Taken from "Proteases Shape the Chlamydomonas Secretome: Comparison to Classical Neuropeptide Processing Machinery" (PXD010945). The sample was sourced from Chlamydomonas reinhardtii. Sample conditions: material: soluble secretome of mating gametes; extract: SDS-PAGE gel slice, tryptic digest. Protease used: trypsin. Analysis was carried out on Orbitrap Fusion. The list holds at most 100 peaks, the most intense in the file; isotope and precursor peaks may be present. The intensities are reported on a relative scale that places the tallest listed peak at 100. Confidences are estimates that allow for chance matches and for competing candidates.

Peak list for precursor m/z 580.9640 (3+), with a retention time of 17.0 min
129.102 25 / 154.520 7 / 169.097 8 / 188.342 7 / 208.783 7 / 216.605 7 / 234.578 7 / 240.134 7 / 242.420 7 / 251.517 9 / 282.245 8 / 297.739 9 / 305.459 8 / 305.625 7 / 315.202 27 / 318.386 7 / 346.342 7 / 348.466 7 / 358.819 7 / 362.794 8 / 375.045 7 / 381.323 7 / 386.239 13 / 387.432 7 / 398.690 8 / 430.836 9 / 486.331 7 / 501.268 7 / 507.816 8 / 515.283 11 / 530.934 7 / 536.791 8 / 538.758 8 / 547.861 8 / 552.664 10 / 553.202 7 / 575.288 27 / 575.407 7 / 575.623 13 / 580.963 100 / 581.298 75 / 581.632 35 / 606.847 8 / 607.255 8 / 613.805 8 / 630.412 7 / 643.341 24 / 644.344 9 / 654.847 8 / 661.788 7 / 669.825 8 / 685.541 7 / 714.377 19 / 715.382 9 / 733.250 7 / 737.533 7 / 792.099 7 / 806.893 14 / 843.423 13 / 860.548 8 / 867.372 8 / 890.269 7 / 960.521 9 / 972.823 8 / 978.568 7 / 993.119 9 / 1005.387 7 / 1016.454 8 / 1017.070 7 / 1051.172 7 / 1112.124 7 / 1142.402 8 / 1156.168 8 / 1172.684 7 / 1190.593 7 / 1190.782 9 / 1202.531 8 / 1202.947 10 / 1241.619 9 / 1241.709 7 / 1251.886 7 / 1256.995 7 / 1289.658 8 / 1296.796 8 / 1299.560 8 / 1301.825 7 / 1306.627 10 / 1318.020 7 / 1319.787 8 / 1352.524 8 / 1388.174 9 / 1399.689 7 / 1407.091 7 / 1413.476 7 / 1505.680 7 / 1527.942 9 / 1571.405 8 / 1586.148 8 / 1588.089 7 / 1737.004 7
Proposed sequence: KDEKPATQEAGAEAPAK
Probability correct: 99%
Elemental formula: C73H121N21O28
Mass error: +0.7 ppm
Observed mass: 1739.870 Da
Residues the ladder does not order: D2-K4, P5-Q8, G11-A12, P15-K17
Ions assigned:
580.963  precursor 3+
581.298  precursor 3+ M+1
581.632  precursor 3+ M+2
315.202  y3
575.288  precursor-NH3 3+
129.102  y1-H2O
643.341  y7
714.377  y8
806.893  y16 2+
575.623  precursor-NH3 3+ M+1
843.423  y9
386.239  y4
515.283  y5
715.382  y8 M+1
644.344  y7 M+1
613.805  b12 2+
501.268  b4